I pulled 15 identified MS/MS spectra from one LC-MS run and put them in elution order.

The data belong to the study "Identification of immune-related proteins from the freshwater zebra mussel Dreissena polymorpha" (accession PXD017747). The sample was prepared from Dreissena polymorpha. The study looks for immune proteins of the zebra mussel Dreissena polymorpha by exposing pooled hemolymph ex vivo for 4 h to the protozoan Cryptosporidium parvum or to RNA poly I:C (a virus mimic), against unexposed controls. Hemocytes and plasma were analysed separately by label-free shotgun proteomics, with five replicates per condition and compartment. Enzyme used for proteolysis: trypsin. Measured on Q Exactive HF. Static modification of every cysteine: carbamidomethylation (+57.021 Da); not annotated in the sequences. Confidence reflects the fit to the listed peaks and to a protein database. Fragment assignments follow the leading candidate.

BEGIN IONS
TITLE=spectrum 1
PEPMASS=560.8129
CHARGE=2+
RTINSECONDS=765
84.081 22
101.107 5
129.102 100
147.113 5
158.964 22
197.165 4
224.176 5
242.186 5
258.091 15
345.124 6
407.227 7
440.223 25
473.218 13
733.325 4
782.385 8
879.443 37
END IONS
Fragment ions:
84.081: imm. K-NH3
101.107: a1+
129.102: y1-H2O+
147.113: y1+
224.176: b2-H2O+
242.186: b2+
345.124: internal PCS
407.227: y3+
440.223: y7++
473.218: internal PCSK
782.385: y6+
879.443: y7+
First choice: KLPCSKPYK, probability 0.99
Modified residues: only the fixed ones

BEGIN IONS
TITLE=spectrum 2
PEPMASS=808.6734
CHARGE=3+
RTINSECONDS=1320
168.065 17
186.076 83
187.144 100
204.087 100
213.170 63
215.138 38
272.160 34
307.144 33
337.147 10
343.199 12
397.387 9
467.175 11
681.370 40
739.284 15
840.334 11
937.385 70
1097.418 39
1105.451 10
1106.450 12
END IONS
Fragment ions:
187.144: a2+
215.138: b2+
272.160: b3+
307.144: y2+
343.199: b4+
467.175: y3+
739.284: y6+
840.334: y7+
937.385: y8+
1097.418: y9+
1105.451: y19++
First choice: TLGAVKCDESHECPTGNTCCK, probability 0.90
Modified residues: only the fixed ones

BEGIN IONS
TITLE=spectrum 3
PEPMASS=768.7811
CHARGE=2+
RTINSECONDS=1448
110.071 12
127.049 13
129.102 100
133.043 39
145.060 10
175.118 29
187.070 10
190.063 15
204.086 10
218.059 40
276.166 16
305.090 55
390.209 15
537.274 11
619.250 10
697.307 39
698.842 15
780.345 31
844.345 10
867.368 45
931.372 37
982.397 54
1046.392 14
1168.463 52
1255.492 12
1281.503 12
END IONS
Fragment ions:
127.049: internal GS-H2O
133.043: a1+
145.060: internal GS
175.118: y1+
187.070: internal GE
190.063: a2+
218.059: b2+
276.166: y2+
305.090: b3+
390.209: y3+
537.274: y4+
697.307: y5+
780.345: y6-CH4SO+
844.345: y6+
931.372: y7+
982.397: y8-CH4SO+
1046.392: y8+
1168.463: y10-CH4SO+
1255.492: y11-CH4SO+
First choice: CGSGEDSM(ox)CFNTR, probability 0.99
Modified residues: oxidation on M8

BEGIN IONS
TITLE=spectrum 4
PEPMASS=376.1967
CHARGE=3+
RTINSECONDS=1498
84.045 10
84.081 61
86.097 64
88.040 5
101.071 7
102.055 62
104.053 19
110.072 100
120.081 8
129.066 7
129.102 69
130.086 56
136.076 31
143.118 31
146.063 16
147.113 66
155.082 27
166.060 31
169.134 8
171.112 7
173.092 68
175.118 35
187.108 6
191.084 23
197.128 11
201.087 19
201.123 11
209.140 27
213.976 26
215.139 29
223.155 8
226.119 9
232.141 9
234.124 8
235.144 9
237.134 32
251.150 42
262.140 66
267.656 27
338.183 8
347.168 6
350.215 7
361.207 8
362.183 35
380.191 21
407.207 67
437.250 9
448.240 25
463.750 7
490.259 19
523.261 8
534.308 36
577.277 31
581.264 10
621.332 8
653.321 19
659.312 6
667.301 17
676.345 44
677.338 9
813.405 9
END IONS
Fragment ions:
84.045: imm. E-H2O
84.081: imm. K-NH3
86.097: imm. L/I
88.040: imm. D
102.055: imm. E
110.072: imm. H
129.102: y1-H2O+
130.086: y1-NH3+
147.113: y1+
173.092: a2+
187.108: internal SV
201.087: b2+
209.140: internal HV-CO
223.155: internal IH-CO
226.119: b4++
237.134: internal HV
251.150: internal IH
262.140: y2+
350.215: internal IHV
361.207: y3+
362.183: internal EIH-H2O
380.191: internal EIH
407.207: y7++
448.240: y4+
463.750: y8++
577.277: y5+
676.345: y6+
813.405: y7+
First choice: AEIHVESVDK, probability 0.99
Modified residues: none

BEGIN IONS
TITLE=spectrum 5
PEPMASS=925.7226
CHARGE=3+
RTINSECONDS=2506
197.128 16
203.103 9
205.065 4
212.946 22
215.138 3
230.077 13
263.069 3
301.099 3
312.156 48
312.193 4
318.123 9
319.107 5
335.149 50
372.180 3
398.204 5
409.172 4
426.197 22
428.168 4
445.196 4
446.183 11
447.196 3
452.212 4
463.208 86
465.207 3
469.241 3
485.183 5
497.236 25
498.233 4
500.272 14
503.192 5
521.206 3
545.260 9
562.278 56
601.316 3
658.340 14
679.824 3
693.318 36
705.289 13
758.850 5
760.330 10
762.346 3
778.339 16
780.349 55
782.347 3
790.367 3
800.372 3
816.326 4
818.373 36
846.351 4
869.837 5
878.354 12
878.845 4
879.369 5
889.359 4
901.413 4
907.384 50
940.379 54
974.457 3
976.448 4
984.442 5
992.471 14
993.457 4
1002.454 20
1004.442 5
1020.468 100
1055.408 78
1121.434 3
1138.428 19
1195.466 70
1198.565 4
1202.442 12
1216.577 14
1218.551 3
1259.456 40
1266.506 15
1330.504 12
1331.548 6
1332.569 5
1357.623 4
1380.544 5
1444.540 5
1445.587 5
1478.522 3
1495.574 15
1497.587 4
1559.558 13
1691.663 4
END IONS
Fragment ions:
197.128: internal PV
203.103: b2+
205.065: internal GM(ox)
230.077: internal DN
263.069: internal M(ox)D
312.156: internal PVD
318.123: y2-NH3+
319.107: internal TCG
335.149: y2+
426.197: internal PVDN
445.196: y3-H2O+
446.183: y3-NH3+
463.208: y3+
497.236: internal PVDNA
500.272: internal KEEI
503.192: b5-H2O+
521.206: b5+
562.278: y4+
693.318: y5+
758.850: b14++
760.330: b7-H2O+
762.346: y6-H2O+
778.339: b7+
780.349: y6+
846.351: y15-CH4SO++
869.837: y15-NH3++
878.354: y15++
907.384: b8+
940.379: y7+
992.471: a9+
1002.454: b9-H2O+
1020.468: b9+
1055.408: y8+
1195.466: y10-CH4SO+
1202.442: y9+
1216.577: b11+
1259.456: y10+
1266.506: y11-CH4SO+
1330.504: y11+
1380.544: y12-CH4SO+
1444.540: y12+
1495.574: y13-CH4SO+
1559.558: y13+
First choice: TTCGTKEEIPVDNAGM(ox)DCSMVQCR, probability 0.99
Modified residues: oxidation on M16

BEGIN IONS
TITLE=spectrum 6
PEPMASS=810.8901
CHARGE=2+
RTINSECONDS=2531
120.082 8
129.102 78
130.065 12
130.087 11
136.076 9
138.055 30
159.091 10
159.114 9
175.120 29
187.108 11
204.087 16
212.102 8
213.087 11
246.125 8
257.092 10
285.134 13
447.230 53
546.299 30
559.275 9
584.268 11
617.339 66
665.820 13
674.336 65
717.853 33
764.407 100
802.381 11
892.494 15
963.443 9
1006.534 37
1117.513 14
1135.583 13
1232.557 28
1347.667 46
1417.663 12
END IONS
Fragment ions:
120.082: imm. F
159.091: imm. W
175.120: y1+
213.087: internal PD
246.125: a2+
447.230: y5+
546.299: y6+
584.268: internal PDENK
617.339: y7+
665.820: y13-NH3++
674.336: y13++
717.853: y14++
764.407: y8+
802.381: precursor-NH3++
892.494: y9+
1006.534: y10+
1135.583: y11+
1347.667: y13+
1417.663: y14-NH3+
First choice: WSPDENKFAVGSGAR, probability 0.99
Modified residues: none

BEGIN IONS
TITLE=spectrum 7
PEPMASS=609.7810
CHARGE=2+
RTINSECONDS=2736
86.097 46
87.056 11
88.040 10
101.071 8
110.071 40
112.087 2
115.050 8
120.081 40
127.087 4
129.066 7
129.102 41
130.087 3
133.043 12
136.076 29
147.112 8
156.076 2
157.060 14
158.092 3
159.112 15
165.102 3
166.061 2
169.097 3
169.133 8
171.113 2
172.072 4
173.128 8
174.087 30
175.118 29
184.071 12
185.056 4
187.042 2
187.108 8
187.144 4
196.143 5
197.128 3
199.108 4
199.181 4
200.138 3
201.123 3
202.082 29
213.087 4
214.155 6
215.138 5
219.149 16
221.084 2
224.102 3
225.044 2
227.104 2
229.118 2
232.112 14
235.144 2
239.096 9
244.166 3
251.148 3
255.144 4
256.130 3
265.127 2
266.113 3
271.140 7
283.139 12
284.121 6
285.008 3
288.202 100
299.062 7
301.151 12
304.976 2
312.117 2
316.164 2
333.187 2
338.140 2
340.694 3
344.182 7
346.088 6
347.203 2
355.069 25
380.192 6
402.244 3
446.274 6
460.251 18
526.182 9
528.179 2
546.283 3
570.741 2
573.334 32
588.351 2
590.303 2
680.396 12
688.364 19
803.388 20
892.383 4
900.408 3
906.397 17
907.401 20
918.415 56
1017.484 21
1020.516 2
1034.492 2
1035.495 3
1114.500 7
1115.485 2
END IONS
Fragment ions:
86.097: imm. L/I
87.056: a1+
88.040: imm. D
112.087: imm. R-NH3
158.092: y1-NH3+
159.112: internal SV-CO
169.097: internal SV-H2O
171.113: internal IG
174.087: a2+
175.118: y1+
184.071: b2-H2O+
185.056: b2-NH3+
187.108: internal SV
201.123: internal DI-CO
202.082: b2+
229.118: internal DI
283.139: b3-H2O+
284.121: b3-NH3+
288.202: y2+
301.151: b3+
346.088: internal DDD
460.251: y4+
573.334: y5+
688.364: y6+
803.388: y7+
900.408: y8-H2O+
918.415: y8+
1017.484: y9+
First choice: NSVDDDIGDIR, probability 0.99
Modified residues: none

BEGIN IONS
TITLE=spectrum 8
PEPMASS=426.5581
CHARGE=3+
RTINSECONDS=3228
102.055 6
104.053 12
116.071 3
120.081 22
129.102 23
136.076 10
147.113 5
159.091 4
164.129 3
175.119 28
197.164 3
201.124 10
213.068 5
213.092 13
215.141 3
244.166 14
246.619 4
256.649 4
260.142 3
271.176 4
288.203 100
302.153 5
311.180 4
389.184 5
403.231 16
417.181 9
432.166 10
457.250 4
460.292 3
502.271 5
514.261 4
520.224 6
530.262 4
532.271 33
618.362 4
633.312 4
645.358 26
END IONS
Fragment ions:
102.055: imm. E
104.053: imm. M
175.119: y1+
260.142: b2+
271.176: y2-NH3+
288.203: y2+
389.184: b3+
403.231: y3+
502.271: internal KEMI
514.261: y4-H2O+
520.224: b4+
532.271: y4+
633.312: b5+
645.358: y5+
First choice: MKEMILEDLR, probability 0.99
Modified residues: none

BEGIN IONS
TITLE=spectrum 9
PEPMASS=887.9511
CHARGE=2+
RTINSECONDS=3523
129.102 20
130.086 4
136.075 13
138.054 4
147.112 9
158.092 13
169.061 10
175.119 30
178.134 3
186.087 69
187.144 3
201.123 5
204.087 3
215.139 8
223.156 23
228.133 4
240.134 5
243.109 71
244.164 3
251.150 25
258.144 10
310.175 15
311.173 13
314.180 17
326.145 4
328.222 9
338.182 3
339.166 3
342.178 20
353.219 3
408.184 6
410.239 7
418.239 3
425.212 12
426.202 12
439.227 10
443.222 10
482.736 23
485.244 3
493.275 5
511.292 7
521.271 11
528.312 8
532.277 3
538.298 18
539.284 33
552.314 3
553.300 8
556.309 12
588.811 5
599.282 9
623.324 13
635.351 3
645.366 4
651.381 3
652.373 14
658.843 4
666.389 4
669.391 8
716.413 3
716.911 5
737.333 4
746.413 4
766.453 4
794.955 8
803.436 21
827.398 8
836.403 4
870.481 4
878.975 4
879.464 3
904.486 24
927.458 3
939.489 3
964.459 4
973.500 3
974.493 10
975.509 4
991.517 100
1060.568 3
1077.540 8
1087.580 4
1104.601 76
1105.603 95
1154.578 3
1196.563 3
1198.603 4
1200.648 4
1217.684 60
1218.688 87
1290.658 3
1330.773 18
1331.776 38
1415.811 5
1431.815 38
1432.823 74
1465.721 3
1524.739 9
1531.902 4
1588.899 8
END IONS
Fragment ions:
129.102: y1-H2O+
130.086: y1-NH3+
136.075: imm. Y
147.112: y1+
223.156: a2+
251.150: b2+
310.175: y2+
338.182: b3+
482.736: b8++
485.244: b4+
539.284: b9++
588.811: b10++
599.282: y5+
623.324: b11-H2O++
658.843: b12-H2O++
737.333: b6+
836.403: b7+
939.489: y8+
964.459: b8+
1077.540: b9+
1290.658: y11+
1465.721: b13+
1524.739: y13+
First choice: HLSFHDVQIVSAMYK, probability 0.99
Modified residues: none
Apparently also in the isolation window: NAGVTLLISTGTLNKDR (2+, m/z 887.00): y1+ 175.119, b2+ 186.087, b3+ 243.109, b4+ 342.178, y3+ 418.239, b5+ 443.222, b6+ 556.309, y5+ 645.366, b7+ 669.391, y6+ 746.413, y7+ 803.436, y8+ 904.486, y9+ 991.517, y10+ 1104.601, y11+ 1217.684, y12+ 1330.773, y13+ 1431.815

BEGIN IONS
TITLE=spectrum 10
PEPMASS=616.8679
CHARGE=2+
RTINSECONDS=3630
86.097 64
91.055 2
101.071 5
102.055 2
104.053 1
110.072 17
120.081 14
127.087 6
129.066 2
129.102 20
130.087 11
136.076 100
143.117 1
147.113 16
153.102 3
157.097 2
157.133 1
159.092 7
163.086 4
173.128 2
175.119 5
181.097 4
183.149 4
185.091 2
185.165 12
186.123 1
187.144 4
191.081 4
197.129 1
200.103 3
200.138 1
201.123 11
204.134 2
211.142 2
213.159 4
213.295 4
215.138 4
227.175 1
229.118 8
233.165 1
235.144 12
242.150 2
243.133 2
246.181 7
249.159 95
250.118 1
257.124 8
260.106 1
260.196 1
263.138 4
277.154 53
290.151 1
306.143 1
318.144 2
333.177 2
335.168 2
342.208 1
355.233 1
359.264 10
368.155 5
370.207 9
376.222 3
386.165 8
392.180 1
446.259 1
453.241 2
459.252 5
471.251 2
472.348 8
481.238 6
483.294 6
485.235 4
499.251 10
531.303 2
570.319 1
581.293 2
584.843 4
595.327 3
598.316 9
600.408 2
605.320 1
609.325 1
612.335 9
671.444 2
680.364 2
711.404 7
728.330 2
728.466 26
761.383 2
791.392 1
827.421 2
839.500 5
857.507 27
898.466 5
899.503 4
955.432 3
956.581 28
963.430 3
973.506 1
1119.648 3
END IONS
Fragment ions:
86.097: imm. L/I
101.071: imm. Q
102.055: imm. E
129.066: internal GA
129.102: y1-H2O+
130.087: y1-NH3+
136.076: imm. Y
147.113: y1+
185.165: internal IV-CO
200.103: internal AQ
201.123: internal VE-CO
213.159: internal IV
227.175: internal II
229.118: internal VE
235.144: internal YV-CO
242.150: internal QI
246.181: y2+
249.159: a2+
257.124: internal GAQ
263.138: internal YV
277.154: b2+
355.233: internal QII
359.264: y3+
370.207: internal GAQI
376.222: b3+
386.165: internal EGAQ
392.180: internal YVE
472.348: y4+
600.408: y5+
671.444: y6+
728.466: y7+
761.383: b7+
839.500: y8-H2O+
857.507: y8+
956.581: y9+
1119.648: y10+
First choice: LYVEGAQIIVK, probability 0.99
Modified residues: none

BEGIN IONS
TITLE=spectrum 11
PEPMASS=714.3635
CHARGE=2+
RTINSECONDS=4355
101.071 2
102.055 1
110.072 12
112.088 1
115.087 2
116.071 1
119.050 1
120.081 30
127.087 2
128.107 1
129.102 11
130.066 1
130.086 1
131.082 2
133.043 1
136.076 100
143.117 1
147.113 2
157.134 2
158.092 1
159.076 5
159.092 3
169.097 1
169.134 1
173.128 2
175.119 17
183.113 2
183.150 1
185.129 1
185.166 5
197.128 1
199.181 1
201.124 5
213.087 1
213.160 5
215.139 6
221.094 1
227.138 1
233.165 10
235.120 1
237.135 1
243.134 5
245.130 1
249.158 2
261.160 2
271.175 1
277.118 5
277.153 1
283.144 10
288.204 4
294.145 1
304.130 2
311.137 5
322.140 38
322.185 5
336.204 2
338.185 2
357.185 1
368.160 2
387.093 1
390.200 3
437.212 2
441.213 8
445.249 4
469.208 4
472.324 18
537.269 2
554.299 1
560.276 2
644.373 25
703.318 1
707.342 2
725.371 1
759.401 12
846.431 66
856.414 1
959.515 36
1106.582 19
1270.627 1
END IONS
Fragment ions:
112.088: imm. R-NH3
120.081: imm. F
131.082: a2+
136.076: imm. Y
157.134: internal AL-CO
158.092: y1-NH3+
159.076: b2+
173.128: internal IS-CO
175.119: y1+
183.113: internal IS-H2O
185.129: internal AL
201.124: internal IS
221.094: internal GY
233.165: internal FI-CO
261.160: internal FI
271.175: y2-NH3+
283.144: internal YF-CO
288.204: y2+
294.145: a3+
304.130: b3-H2O+
311.137: internal YF
322.140: b3+
368.160: internal GYF
441.213: a4+
469.208: b4+
472.324: y4+
644.373: y6+
759.401: y7+
846.431: y8+
959.515: y9+
1106.582: y10+
First choice: TGYFISDGDALLR, probability 0.99
Modified residues: none

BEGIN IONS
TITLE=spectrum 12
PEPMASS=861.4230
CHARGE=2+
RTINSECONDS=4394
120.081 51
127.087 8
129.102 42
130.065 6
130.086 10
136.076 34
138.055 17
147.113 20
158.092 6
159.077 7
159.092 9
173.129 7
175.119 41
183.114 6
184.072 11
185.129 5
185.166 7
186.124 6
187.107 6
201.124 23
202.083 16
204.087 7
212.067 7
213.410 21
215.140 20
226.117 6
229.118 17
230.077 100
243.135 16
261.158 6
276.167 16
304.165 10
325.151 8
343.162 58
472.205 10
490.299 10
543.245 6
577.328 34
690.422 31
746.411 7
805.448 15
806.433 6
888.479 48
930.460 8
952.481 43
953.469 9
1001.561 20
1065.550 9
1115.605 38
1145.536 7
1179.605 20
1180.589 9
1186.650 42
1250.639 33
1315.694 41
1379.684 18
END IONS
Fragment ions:
158.092: y1-NH3+
173.129: internal LS-CO
175.119: y1+
183.114: internal LS-H2O
201.124: internal LS
202.083: a2+
212.067: b2-H2O+
215.140: internal TI
229.118: internal DI
230.077: b2+
243.135: internal IE
276.167: y2+
325.151: b3-H2O+
343.162: b3+
472.205: b4+
490.299: y4+
543.245: b5+
577.328: y5+
690.422: y6+
805.448: y7+
888.479: y8-CH4SO+
952.481: y8+
1001.561: y9-CH4SO+
1065.550: y9+
1115.605: y10-CH4SO+
1145.536: b10+
1179.605: y10+
1186.650: y11-CH4SO+
1250.639: y11+
1315.694: y12-CH4SO+
1379.684: y12+
First choice: NDIEANIM(ox)DLSTITR, probability 0.99
Modified residues: oxidation on M8

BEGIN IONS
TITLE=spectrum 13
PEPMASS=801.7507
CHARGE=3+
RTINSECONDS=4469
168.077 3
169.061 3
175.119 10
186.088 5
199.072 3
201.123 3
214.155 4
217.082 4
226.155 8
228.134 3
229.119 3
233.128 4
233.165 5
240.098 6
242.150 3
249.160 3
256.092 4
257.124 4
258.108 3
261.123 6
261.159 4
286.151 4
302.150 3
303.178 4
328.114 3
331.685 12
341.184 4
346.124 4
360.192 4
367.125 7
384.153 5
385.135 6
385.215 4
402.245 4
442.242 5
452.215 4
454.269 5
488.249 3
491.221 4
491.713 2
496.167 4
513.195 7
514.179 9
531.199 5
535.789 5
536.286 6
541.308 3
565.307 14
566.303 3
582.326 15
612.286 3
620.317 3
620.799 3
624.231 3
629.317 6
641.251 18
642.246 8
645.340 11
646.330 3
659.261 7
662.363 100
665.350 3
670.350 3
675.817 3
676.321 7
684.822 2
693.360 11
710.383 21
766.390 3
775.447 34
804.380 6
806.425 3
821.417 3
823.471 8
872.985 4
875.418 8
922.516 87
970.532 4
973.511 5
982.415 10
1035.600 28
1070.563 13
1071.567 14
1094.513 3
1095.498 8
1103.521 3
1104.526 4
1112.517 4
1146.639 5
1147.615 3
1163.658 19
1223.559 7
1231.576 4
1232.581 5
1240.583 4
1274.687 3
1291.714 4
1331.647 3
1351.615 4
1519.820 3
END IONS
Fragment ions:
168.077: b2-H2O+
169.061: b2-NH3+
175.119: y1+
186.088: b2+
199.072: internal SE-H2O
201.123: internal DL-CO
214.155: internal LQ-CO
217.082: internal SE
226.155: internal PK
228.134: internal VQ
229.119: internal DL
233.128: internal PY-CO
233.165: internal IF-CO
240.098: internal EQ-H2O
242.150: internal LQ
256.092: b3-NH3+
257.124: internal QQ
258.108: internal EQ
261.123: internal PY
261.159: internal IF
286.151: y2-NH3+
303.178: y2+
328.114: internal SEE-H2O
331.685: y5++
341.184: internal PKD
346.124: internal SEE
360.192: internal PYV
384.153: b4-H2O+
385.135: b4-NH3+
385.215: y3-NH3+
402.245: y3+
454.269: internal PKDL
488.249: internal PYVQ
491.221: b9-H2O++
491.713: b9-NH3++
513.195: b5-H2O+
514.179: b5-NH3+
531.199: b5+
565.307: y4+
582.326: y9++
612.286: b11-NH3++
620.799: b11++
641.251: b6-H2O+
645.340: y5-NH3+
659.261: b6+
662.363: y5+
675.817: b12-H2O++
684.822: b12++
710.383: internal PKDLQQ
775.447: y6+
872.985: y14++
922.516: y7+
982.415: b9-NH3+
1035.600: y8+
1094.513: b10-H2O+
1095.498: b10-NH3+
1112.517: b10+
1146.639: y9-NH3+
1163.658: y9+
1223.559: b11-NH3+
1240.583: b11+
1274.687: y10-NH3+
1291.714: y10+
1351.615: b12-NH3+
1519.820: y12+
First choice: QGSEEQPKDLQQIFLPYVQR, probability 0.99
Modified residues: none

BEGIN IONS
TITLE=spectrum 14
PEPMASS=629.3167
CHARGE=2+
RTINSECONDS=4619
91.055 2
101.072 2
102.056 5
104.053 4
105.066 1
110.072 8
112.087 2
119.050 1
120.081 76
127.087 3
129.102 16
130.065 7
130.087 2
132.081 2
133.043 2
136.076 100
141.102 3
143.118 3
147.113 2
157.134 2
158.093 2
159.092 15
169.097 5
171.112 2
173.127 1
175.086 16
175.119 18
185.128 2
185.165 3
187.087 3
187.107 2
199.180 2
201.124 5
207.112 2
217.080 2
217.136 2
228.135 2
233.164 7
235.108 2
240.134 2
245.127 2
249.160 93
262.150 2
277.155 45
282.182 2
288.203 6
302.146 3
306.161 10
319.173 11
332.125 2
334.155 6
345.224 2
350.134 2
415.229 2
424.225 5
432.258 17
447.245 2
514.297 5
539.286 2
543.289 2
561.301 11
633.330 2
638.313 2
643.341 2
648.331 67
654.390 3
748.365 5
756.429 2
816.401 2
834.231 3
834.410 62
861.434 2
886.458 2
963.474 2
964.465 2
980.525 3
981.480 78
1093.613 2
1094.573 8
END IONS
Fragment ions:
102.056: imm. E
112.087: imm. R-NH3
120.081: imm. F
136.076: imm. Y
143.118: internal LG-CO
158.093: y1-NH3+
159.092: imm. W
171.112: internal LG
175.119: y1+
217.080: internal SE
245.127: y2-NH3+
249.160: a2+
262.150: y2+
277.155: b2+
302.146: y3-NH3+
306.161: internal FW-CO
319.173: y3+
334.155: internal FW
415.229: y4-NH3+
424.225: b3+
432.258: y4+
543.289: y5-H2O+
561.301: y5+
648.331: y6+
816.401: y7-H2O+
834.410: y7+
963.474: y8-H2O+
981.480: y8+
1094.573: y9+
First choice: YLFWSELGSR, probability 0.99
Modified residues: none
Apparently also in the isolation window: FSDLGLSALSHIEPEIR (3+, m/z 628.67): b2+ 235.108, y2+ 288.203, b3+ 350.134, y4+ 514.297, y5+ 643.341, y6+ 756.429

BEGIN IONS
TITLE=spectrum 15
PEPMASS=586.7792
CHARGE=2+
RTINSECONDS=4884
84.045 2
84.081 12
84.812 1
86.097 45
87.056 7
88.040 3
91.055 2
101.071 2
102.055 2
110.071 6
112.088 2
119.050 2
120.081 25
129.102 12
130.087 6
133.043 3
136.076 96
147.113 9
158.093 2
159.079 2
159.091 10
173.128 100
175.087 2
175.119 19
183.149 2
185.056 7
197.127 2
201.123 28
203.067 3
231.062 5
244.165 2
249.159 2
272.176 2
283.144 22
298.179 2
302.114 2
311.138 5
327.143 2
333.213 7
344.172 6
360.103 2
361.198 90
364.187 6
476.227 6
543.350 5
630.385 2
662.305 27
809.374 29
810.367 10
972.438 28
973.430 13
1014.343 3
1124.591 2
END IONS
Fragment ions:
86.097: imm. L/I
88.040: imm. D
112.088: imm. R-NH3
120.081: imm. F
136.076: imm. Y
158.093: y1-NH3+
159.091: imm. W
173.128: a2+
175.119: y1+
201.123: b2+
283.144: internal YF-CO
302.114: internal WD
311.138: internal YF
344.172: y2-NH3+
361.198: y2+
364.187: b3+
476.227: y3+
662.305: y4+
809.374: y5+
972.438: y6+
First choice: SLYFWDWR, probability 0.99
Modified residues: none